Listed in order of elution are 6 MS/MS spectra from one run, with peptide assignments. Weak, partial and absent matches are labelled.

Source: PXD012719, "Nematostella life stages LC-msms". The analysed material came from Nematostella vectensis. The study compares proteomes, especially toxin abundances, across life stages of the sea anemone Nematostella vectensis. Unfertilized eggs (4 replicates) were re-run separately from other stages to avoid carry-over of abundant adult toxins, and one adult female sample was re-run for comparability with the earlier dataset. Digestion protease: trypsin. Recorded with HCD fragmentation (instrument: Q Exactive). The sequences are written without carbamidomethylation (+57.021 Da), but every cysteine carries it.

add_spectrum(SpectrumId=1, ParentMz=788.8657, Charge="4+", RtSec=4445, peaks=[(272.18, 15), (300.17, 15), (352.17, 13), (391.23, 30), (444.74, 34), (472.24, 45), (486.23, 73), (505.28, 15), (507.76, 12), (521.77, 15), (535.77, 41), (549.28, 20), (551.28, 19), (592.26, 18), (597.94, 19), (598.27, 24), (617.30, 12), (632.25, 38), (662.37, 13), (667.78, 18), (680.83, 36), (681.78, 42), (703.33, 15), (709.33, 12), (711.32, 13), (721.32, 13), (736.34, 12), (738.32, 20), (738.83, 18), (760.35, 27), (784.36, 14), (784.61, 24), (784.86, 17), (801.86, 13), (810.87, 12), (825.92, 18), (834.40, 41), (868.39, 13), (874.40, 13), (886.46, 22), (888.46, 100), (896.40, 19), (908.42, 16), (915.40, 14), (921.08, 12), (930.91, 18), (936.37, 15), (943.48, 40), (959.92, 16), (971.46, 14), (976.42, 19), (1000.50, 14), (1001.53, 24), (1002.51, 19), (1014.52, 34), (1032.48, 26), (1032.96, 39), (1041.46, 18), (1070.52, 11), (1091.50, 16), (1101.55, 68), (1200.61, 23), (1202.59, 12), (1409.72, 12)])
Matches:
1) AGNHGFHIHVYGDNTNGCVSAGPHFNPFK isolated at M+1 (99%)
PTMs: only the fixed ones
Calculated mass: 3150.4267 Da
Share of listed intensity explained: 55%
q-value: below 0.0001
Order not shown by the fragments: A1-H7, G12-D13, P23-F25, P27-K29
Peak assignments: 391.23 y3 | 472.24 y8++ | 486.23 b9++ | 505.28 y4 | 507.76 y9++ | 535.77 b10++ | 551.28 y10++ | 597.94 b17+++ | 598.27 b17+++ isotope | 617.30 b11++ | 680.83 y12++ | 703.33 b13++ | 709.33 y13++ | 721.32 b7 | 760.35 b14++ | 784.36 parent-NH3++++ | 784.61 parent-NH3++++ isotope | 784.86 parent-NH3++++ 2nd isotope | 801.86 b15-H2O++ | 810.87 b15++ | 834.40 b8 | 886.46 y7 | 896.40 b17++ | 921.08 b26+++ | 943.48 y8 | 959.92 y18++ | 971.46 b9 | 976.42 b18++ | 1014.52 y9 | 1041.46 y19++ | 1070.52 b10 | 1101.55 y10 | 1200.61 y11

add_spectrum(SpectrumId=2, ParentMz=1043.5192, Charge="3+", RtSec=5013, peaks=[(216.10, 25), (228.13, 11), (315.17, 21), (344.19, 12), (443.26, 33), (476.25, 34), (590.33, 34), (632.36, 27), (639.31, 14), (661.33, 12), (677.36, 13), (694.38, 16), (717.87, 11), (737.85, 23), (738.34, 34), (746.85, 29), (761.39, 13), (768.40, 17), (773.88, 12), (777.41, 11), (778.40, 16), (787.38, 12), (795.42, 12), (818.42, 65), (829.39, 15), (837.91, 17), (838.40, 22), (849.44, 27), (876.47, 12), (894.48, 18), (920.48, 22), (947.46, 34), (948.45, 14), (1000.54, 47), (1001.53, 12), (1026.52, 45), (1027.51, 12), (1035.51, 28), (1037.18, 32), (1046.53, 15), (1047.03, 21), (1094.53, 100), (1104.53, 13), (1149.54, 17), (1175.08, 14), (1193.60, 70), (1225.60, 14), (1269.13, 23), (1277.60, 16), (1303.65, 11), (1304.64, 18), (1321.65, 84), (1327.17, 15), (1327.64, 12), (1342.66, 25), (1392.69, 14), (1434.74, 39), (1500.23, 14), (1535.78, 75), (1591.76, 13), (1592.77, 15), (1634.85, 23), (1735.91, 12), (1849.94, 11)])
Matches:
1) KSQVFSTAADNQNTVTIQVFEGERPMTK isolated at M+2 (99%)
PTMs: none
Calculated mass: 3125.5452 Da
Share of listed intensity explained: 81%
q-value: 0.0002
Order not shown by the fragments: K1-Q3, P25-K28
Peak assignments: 216.10 SQ internal | 228.13 QV internal | 315.17 SQV internal | 344.19 b3 | 443.26 b4 | 476.25 y4 | 590.33 b5 | 632.36 y5 | 639.31 b12++ | 661.33 y11++ | 677.36 b6 | 717.87 y12++ | 737.85 b14-H2O++ | 738.34 b14-NH3++ | 746.85 b14++ | 761.39 y6 | 768.40 y13++ | 778.40 b7 | 787.38 b15-H2O++ | 818.42 y7 | 837.91 b16-H2O++ | 838.40 b16-NH3++ | 849.44 b8 | 920.48 b9 | 947.46 y8 | 1035.51 b10 | 1037.18 parent-NH3+++ | 1046.53 y18++ | 1047.03 y18++ isotope | 1094.53 y9 | 1149.54 b11 | 1175.08 y21++ | 1193.60 y10 | 1225.60 y22++ | 1269.13 y23++ | 1277.60 b12 | 1303.65 y11-H2O | 1304.64 y11-NH3 | 1321.65 y11 | 1342.66 y24++ | 1434.74 y12 | 1535.78 y13 | 1591.76 b15 | 1592.77 b15 isotope | 1634.85 y14 | 1735.91 y15 | 1849.94 y16

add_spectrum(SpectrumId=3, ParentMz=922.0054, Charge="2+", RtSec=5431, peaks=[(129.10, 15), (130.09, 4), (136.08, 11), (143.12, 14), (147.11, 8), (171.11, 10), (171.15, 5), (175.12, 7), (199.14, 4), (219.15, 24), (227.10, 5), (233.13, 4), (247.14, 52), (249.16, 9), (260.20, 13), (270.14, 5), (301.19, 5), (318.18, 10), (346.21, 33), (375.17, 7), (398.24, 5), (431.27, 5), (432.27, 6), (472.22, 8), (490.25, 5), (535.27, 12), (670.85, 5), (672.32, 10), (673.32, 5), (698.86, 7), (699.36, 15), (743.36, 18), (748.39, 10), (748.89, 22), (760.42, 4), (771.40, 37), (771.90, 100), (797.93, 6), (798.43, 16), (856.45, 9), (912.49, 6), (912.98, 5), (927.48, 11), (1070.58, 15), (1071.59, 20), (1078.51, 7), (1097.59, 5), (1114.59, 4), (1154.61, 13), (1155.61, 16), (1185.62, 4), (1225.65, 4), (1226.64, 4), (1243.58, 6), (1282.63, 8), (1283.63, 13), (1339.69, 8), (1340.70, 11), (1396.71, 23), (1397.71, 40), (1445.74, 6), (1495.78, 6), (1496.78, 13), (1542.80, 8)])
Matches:
1) FVVVGGGAGGLAIAHSLCR isolated at M+2 (90%)
PTMs: only the fixed ones
Calculated mass: 1839.9778 Da
Share of listed intensity explained: 48%
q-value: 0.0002
Order not shown by the fragments: F1-V2, G10-L11, S16-C18
Peak assignments: 175.12 y1 | 219.15 a2 | 247.14 b2 | 346.21 b3 | 535.27 y4 | 672.32 y5 | 698.86 y15++ | 699.36 y15++ isotope | 743.36 y6 | 748.39 y16++ | 748.89 y16++ isotope | 797.93 y17++ | 798.43 y17++ isotope | 856.45 y7 | 927.48 y8 | 1097.59 y10 | 1154.61 y11 | 1155.61 y11 isotope | 1225.65 y12 | 1339.69 y14 | 1340.70 y14 isotope | 1396.71 y15 | 1397.71 y15 isotope | 1495.78 y16 | 1496.78 y16 isotope

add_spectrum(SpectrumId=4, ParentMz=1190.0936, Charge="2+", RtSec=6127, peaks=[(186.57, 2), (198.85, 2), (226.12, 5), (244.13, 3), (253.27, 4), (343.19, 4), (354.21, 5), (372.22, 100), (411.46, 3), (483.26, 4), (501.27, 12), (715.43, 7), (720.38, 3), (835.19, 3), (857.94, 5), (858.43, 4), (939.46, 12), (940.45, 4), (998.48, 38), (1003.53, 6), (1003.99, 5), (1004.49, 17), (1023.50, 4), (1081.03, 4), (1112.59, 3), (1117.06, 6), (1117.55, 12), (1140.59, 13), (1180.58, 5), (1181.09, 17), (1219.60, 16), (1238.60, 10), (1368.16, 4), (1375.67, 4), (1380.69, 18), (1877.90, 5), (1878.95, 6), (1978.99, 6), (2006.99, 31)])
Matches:
1) WRYPSLSIHGIEGAFYEPGAK isolated at M+1 (40%)
Peak assignments: 226.12 PGA internal | 343.19 b2 | 354.21 y4-H2O | 372.22 y4 | 483.26 y5-H2O | 501.27 y5 | 720.38 b12++ | 857.94 b15++ | 939.46 y9 | 1003.53 b8 | 1003.99 b17++ | 1004.49 b17++ isotope | 1081.03 b19++ | 1140.59 b9 | 1180.58 parent-H2O++ | 1181.09 parent-NH3++ | 1238.60 y12 | 1375.67 y13 | 1877.90 b16 | 1978.99 a17 | 2006.99 b17

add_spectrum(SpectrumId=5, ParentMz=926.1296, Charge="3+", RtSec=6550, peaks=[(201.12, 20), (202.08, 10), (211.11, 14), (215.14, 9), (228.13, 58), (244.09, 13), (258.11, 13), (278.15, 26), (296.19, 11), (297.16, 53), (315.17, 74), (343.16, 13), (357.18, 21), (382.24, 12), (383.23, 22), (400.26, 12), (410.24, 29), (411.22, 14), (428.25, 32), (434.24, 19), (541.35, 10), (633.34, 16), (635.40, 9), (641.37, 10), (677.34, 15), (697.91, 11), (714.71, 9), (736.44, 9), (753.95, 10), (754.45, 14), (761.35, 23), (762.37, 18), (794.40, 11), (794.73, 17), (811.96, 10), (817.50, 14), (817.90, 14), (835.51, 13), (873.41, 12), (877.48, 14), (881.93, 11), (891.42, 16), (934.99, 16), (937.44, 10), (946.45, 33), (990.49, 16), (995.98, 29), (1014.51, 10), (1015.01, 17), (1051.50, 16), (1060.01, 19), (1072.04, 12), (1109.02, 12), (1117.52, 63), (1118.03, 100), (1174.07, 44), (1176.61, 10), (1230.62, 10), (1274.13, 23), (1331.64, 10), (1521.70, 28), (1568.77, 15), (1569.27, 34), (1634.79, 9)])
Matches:
1) INSLIDQVEQLGCEGKVEEAQGVMK isolated at M+2 (99%)
PTMs: only the fixed ones
Calculated mass: 2773.3626 Da
Share of listed intensity explained: 70%
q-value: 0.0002
Order not shown by the fragments: I1-N2, G12-K16, A20-Q21, G22-V23, M24-K25
Peak assignments: 201.12 SL internal | 202.08 NS internal | 211.11 b2-NH3 | 228.13 b2 | 244.09 DQ internal | 258.11 EQ internal | 278.15 y2 | 297.16 b3-H2O | 315.17 b3 | 343.16 DQV internal | 357.18 IDQ internal | 400.26 a4 | 410.24 b4-H2O | 411.22 b4-NH3 | 428.25 b4 | 434.24 y4 | 633.34 y6 | 761.35 y14++ | 817.90 y15++ | 873.41 y8-H2O | 881.93 y16++ | 891.42 y8 | 937.44 y17-H2O++ | 946.45 y17++ | 990.49 y9 | 995.98 y18++ | 1051.50 y19-NH3++ | 1060.01 y19++ | 1117.52 y20++ | 1118.03 y20++ isotope | 1174.07 y21++ | 1230.62 y22++ | 1274.13 y23++ | 1521.70 y14 | 1634.79 y15

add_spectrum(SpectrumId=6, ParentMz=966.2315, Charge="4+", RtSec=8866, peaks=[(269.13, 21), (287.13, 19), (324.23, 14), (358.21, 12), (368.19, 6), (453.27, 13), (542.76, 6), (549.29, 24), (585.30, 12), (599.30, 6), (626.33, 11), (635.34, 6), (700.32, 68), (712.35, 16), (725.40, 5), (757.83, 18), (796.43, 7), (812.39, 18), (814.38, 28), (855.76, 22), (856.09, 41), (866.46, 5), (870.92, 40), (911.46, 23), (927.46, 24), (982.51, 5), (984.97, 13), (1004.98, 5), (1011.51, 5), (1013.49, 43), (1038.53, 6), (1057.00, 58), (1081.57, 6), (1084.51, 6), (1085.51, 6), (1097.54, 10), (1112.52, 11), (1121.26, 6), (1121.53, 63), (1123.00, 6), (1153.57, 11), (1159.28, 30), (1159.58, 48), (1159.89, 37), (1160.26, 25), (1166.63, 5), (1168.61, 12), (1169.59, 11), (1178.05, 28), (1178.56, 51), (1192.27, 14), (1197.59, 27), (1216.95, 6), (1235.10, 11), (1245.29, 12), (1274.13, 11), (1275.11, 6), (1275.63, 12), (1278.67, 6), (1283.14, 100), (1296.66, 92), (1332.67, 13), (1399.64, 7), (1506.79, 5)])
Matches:
1) AGSAVDAFIDHLVPLLESGDIIIDGGNSEYKDSMRR isolated at M+1 (90%)
PTMs: none
Calculated mass: 3859.9051 Da
Share of listed intensity explained: 71%
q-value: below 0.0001
Order not shown by the fragments: A1-A4, V5-H11, P14-L15, G25-D32, S33-R36
Peak assignments: 269.13 b4-H2O | 287.13 b4 | 324.23 PLL internal | 368.19 b5-H2O | 453.27 PLLE internal | 542.76 b11++ | 549.29 y4 | 599.30 b12++ | 700.32 y12++ | 757.83 y13++ | 814.38 y14++ | 855.76 y23+++ | 856.09 y23+++ isotope | 870.92 y15++ | 927.46 y16++ | 984.97 y17++ | 1004.98 y18-NH3++ | 1013.49 y18++ | 1057.00 y19++ | 1084.51 b11 | 1085.51 b11 isotope | 1112.52 y20-H2O++ | 1121.53 y20++ | 1169.59 a12 | 1178.05 y21++ | 1178.56 y21++ isotope | 1192.27 y32+++ | 1197.59 b12 | 1274.13 y23-H2O++ | 1283.14 y23++ | 1296.66 b13 | 1332.67 y24++ | 1399.64 y12 | 1506.79 b15